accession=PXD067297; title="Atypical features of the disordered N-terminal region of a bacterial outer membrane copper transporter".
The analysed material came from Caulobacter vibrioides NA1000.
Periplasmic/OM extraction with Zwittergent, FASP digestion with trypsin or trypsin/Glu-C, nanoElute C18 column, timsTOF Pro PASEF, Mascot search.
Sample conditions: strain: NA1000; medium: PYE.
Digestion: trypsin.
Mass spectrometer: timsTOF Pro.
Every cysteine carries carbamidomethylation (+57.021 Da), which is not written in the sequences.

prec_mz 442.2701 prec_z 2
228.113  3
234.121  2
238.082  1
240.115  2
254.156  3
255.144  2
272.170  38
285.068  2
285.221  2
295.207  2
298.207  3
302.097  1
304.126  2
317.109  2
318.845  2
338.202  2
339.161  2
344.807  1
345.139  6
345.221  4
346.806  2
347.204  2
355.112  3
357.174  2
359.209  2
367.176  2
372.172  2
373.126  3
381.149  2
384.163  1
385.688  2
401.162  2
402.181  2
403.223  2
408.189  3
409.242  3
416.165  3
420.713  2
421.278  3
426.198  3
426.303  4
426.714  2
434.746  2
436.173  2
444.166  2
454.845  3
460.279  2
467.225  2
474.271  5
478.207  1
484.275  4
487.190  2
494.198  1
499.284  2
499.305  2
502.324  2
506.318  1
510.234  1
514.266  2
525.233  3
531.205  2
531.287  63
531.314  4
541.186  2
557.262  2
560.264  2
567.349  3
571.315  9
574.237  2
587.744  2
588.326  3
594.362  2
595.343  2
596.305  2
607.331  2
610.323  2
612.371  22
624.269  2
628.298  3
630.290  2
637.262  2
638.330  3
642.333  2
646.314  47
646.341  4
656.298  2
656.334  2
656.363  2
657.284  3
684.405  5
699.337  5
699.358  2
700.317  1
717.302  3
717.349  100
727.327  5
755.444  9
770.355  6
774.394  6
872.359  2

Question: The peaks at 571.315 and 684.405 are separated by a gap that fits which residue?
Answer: Observed 113.090, residue mass 113.084, matched to leucine or isoleucine (L/I).

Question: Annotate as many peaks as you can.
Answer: 272.170 = y2, 612.371 = b6, 571.315 = y5, 755.444 = y7, 684.405 = y6, 426.303 = b4, 594.362 = b6-18, 255.144 = y2-17, 595.343 = b6-17

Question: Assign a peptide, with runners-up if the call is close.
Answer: KAIIADPR
Confidence: strong

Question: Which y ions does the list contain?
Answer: y2, y5, y6 and y7.

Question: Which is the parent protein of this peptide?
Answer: 3-hydroxyisobutyryl-CoA hydrolase (CCNA_01414, A0A0H3C7V7), residues 196 to 203.